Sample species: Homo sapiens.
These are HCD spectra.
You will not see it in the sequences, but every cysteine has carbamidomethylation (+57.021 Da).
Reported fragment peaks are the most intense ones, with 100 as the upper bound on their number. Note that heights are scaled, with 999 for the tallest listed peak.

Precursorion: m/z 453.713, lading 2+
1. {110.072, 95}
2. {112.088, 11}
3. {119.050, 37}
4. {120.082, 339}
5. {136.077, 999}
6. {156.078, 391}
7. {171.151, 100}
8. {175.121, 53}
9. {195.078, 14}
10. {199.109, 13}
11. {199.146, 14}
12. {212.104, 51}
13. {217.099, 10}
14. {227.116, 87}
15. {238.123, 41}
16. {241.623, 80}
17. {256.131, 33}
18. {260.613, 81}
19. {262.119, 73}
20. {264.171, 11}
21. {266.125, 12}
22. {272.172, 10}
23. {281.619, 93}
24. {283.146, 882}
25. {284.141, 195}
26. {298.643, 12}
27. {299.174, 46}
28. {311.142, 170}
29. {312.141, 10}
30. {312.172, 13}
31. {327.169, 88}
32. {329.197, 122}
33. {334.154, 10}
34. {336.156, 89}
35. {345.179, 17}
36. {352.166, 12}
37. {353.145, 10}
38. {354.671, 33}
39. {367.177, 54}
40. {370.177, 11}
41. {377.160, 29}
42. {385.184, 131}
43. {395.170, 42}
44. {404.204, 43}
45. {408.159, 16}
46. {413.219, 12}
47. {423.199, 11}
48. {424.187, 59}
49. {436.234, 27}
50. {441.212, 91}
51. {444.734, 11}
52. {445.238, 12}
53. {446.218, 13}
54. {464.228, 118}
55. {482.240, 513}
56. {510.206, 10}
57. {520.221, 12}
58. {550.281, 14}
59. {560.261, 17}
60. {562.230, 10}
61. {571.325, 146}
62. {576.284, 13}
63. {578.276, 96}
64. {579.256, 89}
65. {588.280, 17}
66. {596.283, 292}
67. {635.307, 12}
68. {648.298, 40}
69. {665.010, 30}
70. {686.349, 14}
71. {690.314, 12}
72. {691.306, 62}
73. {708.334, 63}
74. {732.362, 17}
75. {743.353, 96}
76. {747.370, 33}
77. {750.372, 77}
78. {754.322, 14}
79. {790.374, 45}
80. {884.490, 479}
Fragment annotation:
mz,ion
156.078,y1 +H
227.116,y2 +A
284.141,y3 +G
385.184,y4 +T
482.240,y5 +P
241.623,y5++
596.283,y6 +N
298.643,y6++
743.353,y7 +F
311.142,b2 +YF
266.125,y3-H2O
367.177,y4-H2O
464.228,y5-H2O
578.276,y6-H2O
579.256,y6-NH3
408.159,b3-NH3
283.146,a2
199.109,internal-PT
212.104,internal-NP
238.123,internal-PTG-H2O
256.131,internal-PTG
262.119,internal-FN
327.169,internal-PTGA
370.177,internal-NPTG
110.072,immonium H
120.082,immonium F
136.077,immonium Y
Sequence: YFNPTGAH
Conf.: 0.99
Chemical formula: C42H55N11O12
Calculated monoisotopic mass: 905.4032 Da
Share of listed intensity explained: 69%
Backbone bonds with an ion: 7 of 7
Protein: UDP-glucose 4-epimerase (GALE, Q14376)
Precursor neutral mass: 905.411 Da